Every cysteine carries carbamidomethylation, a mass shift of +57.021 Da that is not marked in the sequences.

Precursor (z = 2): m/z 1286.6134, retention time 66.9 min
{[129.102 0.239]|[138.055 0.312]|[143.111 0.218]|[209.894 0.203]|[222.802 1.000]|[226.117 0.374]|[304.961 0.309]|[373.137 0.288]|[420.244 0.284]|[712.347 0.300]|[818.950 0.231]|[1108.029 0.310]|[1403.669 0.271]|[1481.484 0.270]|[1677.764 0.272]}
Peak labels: 420.244 [y4], 712.347 [y6], 1677.764 [y14], 1108.029 [y19^2], 129.102 [y1-18]
What it could be:
1) IEDPQIQAHWSNINDVYESSVK [60%]
2) something else [40%]
Measured neutral mass: 2571.212 Da

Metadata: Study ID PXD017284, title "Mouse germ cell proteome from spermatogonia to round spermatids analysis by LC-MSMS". The sample was prepared from Mus musculus. Proteomic profiling of mouse male germ cells isolated at nine sub-stages of spermatogenesis, from spermatogonia through meiosis to round spermatids. Each sample's peptides were split into five high-pH fractions and each fraction was analysed three times. Experimental condition: material: male germ cells; fraction: fraction 2. Digestion enzyme: trypsin. The mass spectrometer used was Q Exactive HF, with HCD as the fragmentation method.